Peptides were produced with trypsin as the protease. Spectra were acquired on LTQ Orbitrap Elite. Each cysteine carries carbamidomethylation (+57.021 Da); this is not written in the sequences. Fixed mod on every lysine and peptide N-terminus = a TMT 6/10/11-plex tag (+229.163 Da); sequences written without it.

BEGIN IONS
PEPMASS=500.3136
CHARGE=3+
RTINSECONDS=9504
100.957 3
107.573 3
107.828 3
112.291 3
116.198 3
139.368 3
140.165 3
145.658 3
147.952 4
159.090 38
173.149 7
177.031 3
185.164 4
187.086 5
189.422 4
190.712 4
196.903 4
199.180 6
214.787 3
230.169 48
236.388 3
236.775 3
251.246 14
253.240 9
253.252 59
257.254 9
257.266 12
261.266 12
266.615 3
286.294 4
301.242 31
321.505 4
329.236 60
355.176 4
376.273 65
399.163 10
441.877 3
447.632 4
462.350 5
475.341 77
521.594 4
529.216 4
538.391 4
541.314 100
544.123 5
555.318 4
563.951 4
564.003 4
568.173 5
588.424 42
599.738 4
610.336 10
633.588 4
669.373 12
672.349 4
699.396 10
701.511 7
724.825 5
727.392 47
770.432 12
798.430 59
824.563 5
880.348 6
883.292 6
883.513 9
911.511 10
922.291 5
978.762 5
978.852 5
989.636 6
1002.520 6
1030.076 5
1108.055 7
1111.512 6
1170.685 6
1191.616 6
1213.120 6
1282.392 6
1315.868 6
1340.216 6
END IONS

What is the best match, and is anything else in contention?
VPDWAIIVK (confidence 0.99)

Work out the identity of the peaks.
376.273 y1, 475.341 y2, 588.424 y3, 701.511 y4, 329.236 b1, 541.314 b3, 727.392 b4, 798.430 b5, 911.511 b6, 301.242 a1, 699.396 a4, 770.432 a5, 883.513 a6, 399.163 internal PDW, 159.090 W immonium, 230.169 tag ion